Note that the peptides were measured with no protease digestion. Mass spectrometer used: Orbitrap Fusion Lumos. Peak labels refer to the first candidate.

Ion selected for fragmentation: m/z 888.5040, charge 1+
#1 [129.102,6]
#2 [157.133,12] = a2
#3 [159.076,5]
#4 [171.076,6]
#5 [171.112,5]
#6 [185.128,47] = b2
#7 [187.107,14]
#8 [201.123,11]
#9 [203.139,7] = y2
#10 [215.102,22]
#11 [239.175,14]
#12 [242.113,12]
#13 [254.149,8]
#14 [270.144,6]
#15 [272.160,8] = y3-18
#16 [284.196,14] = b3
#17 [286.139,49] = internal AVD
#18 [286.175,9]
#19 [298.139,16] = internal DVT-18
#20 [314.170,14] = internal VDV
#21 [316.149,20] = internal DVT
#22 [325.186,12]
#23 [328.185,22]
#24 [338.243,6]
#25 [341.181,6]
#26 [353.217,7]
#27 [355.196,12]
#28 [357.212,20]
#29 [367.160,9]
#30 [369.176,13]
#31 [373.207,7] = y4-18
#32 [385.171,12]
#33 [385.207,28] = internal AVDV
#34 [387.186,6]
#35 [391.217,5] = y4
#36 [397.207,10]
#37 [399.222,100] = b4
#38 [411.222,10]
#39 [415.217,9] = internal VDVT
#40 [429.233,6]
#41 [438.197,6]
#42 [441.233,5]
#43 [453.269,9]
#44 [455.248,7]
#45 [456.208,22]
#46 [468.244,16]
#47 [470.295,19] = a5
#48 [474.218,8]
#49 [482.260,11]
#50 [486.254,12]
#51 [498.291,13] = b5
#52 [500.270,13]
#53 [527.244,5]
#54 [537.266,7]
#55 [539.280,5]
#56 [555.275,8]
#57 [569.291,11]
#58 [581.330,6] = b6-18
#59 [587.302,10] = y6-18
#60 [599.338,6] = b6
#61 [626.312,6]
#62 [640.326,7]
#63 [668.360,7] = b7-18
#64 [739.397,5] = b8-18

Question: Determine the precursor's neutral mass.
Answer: Taking the proton mass 1.00728 off the m/z and then multiplying by 1 gives 887.497 Da.

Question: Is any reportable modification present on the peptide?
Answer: No, none.

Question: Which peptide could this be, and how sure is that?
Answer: IAVDVTSAL
P(correct): 98%